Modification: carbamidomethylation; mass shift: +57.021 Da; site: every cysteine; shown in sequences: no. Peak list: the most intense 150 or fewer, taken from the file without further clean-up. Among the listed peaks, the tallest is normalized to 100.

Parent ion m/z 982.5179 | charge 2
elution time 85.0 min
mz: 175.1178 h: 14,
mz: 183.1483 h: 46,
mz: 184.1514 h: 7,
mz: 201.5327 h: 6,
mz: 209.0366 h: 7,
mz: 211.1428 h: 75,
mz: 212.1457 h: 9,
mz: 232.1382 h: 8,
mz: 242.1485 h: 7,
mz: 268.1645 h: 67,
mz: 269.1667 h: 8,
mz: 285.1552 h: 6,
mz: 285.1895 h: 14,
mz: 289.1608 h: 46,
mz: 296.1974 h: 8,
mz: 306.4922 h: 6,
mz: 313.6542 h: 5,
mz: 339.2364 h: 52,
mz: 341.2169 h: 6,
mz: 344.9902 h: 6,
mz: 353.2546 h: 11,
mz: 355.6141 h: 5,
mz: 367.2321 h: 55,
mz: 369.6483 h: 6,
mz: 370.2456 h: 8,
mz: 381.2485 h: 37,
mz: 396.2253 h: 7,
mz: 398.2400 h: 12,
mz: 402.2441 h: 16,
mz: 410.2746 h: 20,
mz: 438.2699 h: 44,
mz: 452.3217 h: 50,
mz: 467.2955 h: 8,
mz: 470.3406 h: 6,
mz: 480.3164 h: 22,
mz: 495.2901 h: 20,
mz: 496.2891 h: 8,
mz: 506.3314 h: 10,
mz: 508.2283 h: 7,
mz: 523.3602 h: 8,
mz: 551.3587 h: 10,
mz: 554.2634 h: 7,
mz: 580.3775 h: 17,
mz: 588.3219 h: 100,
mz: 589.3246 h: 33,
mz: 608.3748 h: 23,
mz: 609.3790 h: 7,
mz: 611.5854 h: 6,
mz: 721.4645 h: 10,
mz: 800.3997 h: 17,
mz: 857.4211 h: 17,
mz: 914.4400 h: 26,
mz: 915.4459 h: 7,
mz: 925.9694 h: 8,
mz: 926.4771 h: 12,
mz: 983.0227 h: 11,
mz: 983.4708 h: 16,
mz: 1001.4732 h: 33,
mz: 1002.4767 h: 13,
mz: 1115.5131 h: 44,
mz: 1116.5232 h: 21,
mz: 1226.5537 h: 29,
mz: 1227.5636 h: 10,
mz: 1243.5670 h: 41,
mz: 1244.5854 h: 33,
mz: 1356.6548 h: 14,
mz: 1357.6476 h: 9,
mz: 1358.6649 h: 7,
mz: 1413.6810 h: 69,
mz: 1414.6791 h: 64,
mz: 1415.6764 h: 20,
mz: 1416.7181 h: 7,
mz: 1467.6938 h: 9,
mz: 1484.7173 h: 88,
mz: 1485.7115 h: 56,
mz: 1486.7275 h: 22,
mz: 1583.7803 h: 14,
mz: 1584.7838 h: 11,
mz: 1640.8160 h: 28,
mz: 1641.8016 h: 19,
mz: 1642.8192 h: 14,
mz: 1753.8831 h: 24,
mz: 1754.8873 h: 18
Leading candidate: IPLGVAGIQNSGGPDWLGGR 99%
Mods: none
Chemical formula: C87H138N26O26
Monoisotopic mass: 1963.0276 Da
Protein match: Protein TolB (tolB, A0A0K2GGW8)
Position in protein: 40-59
Species: Nitrospira moscoviensis
Residues whose order the peaks leave open: P14-D15
Annotated peaks:
175.1178	y(1)
183.1483	a(2)
184.1514	a(2) M+1
211.1428	b(2)
212.1457	b(2) M+1
232.1382	y(2)
242.1485	int. IQ
268.1645	int. PLG
269.1667	int. PLG M+1
285.1552	int. GVAG
289.1608	y(3)
341.2169	int. LGVA
353.2546	a(4)
367.2321	int. PLGV
381.2485	b(4)
402.2441	y(4)
438.2699	int. PLGVA
452.3217	a(5)
480.3164	b(5)
495.2901	int. PLGVAG
496.2891	int. PLGVAG M+1
523.3602	a(6)
551.3587	b(6)
580.3775	a(7)
588.3219	y(5)
589.3246	y(5) M+1
608.3748	b(7)
609.3790	b(7) M+1
721.4645	b(8)
800.3997	y(7)
857.4211	y(8)
914.4400	y(9)
915.4459	y(9) M+1
925.9694	y(19)(2+)
926.4771	y(19)(2+) M+1
1001.4732	y(10)
1002.4767	y(10) M+1
1115.5131	y(11)
1116.5232	y(11) M+1
1226.5537	y(12)-NH3
1227.5636	y(12)-NH3 M+1
1243.5670	y(12)
1356.6548	y(13)
1357.6476	y(13) M+1
1413.6810	y(14)
1414.6791	y(14) M+1
1415.6764	y(14) M+2
1467.6938	y(15)-NH3
1484.7173	y(15)
1485.7115	y(15) M+1
1486.7275	y(15) M+2
1583.7803	y(16)
1584.7838	y(16) M+1
1640.8160	y(17)
1753.8831	y(18)
1754.8873	y(18) M+1

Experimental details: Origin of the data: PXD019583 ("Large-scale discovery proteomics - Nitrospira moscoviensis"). The specimen is from Nitrospira moscoviensis. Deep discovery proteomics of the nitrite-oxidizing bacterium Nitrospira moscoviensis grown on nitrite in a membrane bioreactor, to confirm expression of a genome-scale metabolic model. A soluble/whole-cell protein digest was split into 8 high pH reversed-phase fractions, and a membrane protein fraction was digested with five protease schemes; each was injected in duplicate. Experimental condition: run type: fraction series; strain: M-1; genome: NZ_CP011801.1; material: cells; medium: NOB mineral salts medium with nitrite; setting: membrane bioreactor, steady state; extract: soluble protein fraction, high pH reversed-phase fractionated; fraction: high pH fraction 7. The enzyme used for digestion was trypsin. Acquisition instrument: Q Exactive.